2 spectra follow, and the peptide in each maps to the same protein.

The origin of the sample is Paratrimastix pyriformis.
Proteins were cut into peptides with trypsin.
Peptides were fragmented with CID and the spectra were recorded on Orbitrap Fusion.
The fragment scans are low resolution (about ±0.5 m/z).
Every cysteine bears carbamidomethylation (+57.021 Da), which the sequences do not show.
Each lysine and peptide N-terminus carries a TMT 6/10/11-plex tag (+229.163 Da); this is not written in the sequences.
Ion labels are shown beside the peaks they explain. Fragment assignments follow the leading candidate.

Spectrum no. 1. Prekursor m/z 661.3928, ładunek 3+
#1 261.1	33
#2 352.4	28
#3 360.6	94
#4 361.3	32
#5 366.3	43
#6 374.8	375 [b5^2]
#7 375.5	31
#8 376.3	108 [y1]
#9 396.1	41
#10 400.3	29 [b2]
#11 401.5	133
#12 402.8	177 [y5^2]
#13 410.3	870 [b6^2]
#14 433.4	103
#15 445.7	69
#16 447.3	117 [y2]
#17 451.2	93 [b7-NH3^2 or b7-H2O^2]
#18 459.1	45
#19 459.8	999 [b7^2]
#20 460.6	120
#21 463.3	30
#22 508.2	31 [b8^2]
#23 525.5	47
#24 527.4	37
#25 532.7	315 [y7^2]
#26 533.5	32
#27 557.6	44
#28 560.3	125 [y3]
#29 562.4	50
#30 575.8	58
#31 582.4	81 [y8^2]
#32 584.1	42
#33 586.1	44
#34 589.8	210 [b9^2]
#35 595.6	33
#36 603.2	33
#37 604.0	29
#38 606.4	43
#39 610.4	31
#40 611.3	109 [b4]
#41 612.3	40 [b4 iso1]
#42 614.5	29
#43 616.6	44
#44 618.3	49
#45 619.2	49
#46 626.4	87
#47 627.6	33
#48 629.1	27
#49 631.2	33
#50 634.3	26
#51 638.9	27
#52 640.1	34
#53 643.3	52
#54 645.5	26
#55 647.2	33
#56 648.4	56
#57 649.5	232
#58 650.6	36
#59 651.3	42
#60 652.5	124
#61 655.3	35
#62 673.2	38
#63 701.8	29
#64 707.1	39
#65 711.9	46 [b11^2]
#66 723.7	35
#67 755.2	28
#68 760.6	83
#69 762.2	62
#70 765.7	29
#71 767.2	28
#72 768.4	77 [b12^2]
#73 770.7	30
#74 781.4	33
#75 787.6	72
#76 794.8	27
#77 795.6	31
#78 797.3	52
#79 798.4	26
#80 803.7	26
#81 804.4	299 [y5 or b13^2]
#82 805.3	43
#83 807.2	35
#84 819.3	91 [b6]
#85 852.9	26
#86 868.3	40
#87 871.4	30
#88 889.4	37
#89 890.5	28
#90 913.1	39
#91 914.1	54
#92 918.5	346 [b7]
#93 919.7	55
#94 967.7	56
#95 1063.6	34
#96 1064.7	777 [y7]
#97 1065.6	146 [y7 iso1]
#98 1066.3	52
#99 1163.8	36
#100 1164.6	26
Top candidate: GIPNHAVPYPFLAK
Match confidence: confident
Close rivals: none in contention

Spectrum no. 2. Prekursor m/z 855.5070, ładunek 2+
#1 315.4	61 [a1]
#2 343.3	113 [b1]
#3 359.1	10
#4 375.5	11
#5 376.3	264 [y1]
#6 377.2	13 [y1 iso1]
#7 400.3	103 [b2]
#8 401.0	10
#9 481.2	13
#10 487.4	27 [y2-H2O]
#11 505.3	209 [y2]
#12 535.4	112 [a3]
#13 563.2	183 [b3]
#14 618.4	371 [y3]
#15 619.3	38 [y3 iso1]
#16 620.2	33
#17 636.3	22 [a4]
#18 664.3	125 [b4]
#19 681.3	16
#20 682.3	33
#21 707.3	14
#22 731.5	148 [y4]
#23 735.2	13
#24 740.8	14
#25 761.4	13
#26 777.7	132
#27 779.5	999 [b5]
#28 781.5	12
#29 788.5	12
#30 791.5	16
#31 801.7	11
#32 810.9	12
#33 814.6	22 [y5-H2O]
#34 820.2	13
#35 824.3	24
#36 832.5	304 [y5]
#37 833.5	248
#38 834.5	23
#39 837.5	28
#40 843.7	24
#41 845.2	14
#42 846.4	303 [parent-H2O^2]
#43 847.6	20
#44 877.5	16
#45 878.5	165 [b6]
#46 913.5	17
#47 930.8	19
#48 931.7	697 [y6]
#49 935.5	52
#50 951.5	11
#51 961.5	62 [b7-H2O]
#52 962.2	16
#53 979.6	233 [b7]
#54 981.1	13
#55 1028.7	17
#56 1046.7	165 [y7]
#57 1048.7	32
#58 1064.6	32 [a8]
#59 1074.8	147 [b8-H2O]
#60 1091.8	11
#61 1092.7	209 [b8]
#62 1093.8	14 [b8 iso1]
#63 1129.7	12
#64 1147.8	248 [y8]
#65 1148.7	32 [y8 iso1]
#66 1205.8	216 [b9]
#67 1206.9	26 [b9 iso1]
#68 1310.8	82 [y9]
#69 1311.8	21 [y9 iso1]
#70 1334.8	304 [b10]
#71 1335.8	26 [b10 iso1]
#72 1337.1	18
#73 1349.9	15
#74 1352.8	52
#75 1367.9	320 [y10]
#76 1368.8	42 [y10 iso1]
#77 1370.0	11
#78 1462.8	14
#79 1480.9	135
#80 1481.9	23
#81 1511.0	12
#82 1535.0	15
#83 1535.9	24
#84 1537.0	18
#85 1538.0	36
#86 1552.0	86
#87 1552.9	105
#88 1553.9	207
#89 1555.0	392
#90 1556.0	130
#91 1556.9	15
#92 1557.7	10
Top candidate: LGYTDVTILEK
Match confidence: confident
Close rivals: none in contention

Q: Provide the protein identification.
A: dihydropyrimidine dehydrogenase (NADP(+)) (PAPYR_7651, A0ABQ8UI72).

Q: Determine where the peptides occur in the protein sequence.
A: LGYTDVTILEK (202-212), GIPNHAVPYPFLAK (970-983).

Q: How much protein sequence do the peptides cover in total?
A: 25/1017 residues (2%).